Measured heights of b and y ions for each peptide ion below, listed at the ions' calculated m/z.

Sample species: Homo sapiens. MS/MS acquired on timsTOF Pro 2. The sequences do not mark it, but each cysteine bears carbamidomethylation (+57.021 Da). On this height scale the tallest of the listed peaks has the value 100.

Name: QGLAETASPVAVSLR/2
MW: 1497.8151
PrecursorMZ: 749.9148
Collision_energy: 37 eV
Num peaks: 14
299.17 41 b3
370.21 61 b4
375.24 78 y3
499.25 24 b5
545.34 42 y5
600.30 100 b6
671.34 58 b7
741.46 85 y7
758.37 32 b8
828.49 54 y8
899.53 55 y9
1000.58 55 y10
1129.62 39 y11
1200.66 91 y12

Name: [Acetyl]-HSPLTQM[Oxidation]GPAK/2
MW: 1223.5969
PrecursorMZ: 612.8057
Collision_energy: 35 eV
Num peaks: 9
267.11 78 b2
364.16 74 b3
477.25 81 b4
578.29 69 b5
647.32 42 y6
748.37 100 y7
861.45 58 y8
910.41 28 b8
1078.50 43 b10

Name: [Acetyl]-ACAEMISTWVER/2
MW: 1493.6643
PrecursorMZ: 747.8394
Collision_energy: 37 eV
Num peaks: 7
403.23 28 y3
605.21 19 b5
690.36 59 y5
718.29 28 b6
777.39 86 y6
805.32 31 b7
890.47 100 y7

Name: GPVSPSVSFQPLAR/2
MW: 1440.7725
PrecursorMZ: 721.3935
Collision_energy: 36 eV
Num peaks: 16
246.16 92 y2
254.15 34 b3
341.18 46 b4
456.29 68 y4
584.35 28 y5
624.34 56 b7
711.37 45 b8
731.42 81 y6
818.45 100 y7
858.44 48 b9
917.52 12 y8
986.49 29 b10
1004.55 45 y9
1101.61 62 y10
1188.64 16 y11
1287.71 23 y12

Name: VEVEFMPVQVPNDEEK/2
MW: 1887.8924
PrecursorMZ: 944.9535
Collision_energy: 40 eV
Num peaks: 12
457.23 68 b4
604.30 92 b5
731.32 49 y6
735.34 69 b6
830.39 100 y7
832.39 99 b7
931.46 53 b8
958.45 92 y8
1059.52 74 b9
1154.57 42 y10
1158.59 62 b10
1285.61 35 y11

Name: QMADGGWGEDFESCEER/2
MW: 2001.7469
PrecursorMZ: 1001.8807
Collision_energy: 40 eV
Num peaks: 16
433.20 83 y3
503.19 89 b5
560.21 100 b6
593.23 58 y4
680.27 71 y5
746.29 51 b7
809.31 16 y6
932.36 55 b9
956.38 75 y7
1071.40 66 y8
1194.45 71 b11
1200.45 61 y9
1257.47 36 y10
1323.49 75 b12
1443.55 26 y11
1557.59 33 y13

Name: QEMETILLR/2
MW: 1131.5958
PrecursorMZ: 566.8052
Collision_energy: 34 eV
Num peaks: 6
401.29 59 y3
514.37 47 y4
615.42 59 y5
744.46 53 y6
875.50 100 y7
1004.54 70 y8

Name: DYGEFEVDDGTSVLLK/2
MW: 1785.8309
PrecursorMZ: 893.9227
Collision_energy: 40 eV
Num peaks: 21
260.20 63 y2
279.10 100 b2
336.12 50 b3
373.28 77 y3
465.16 96 b4
472.35 33 y4
559.38 25 y5
612.23 29 b5
660.43 12 y6
717.45 34 y7
741.27 5 b6
832.48 35 y8
840.34 42 b7
947.50 57 y9
955.37 17 b8
1046.57 22 y10
1070.39 34 b9
1127.42 34 b10
1175.62 62 y11
1228.46 13 b11
1322.68 14 y12

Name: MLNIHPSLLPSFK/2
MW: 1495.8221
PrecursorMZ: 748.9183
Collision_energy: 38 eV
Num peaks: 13
294.18 100 y2
359.17 59 b3
472.26 39 b4
478.27 31 y4
609.32 45 b5
791.47 43 y7
888.52 43 y8
906.49 42 b8
1019.57 27 b9
1025.58 30 y9
1116.62 18 b10
1203.66 43 b11
1252.70 16 y11

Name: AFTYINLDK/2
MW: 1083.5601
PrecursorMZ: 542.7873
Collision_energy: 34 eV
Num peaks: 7
262.14 48 y2
375.22 67 y3
489.27 100 y4
602.35 66 y5
765.41 46 y6
866.46 52 y7
1013.53 56 y8

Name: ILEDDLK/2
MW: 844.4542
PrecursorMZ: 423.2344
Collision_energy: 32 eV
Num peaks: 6
260.20 37 y2
375.22 46 y3
490.25 52 y4
619.29 39 y5
699.36 34 b6
732.38 100 y6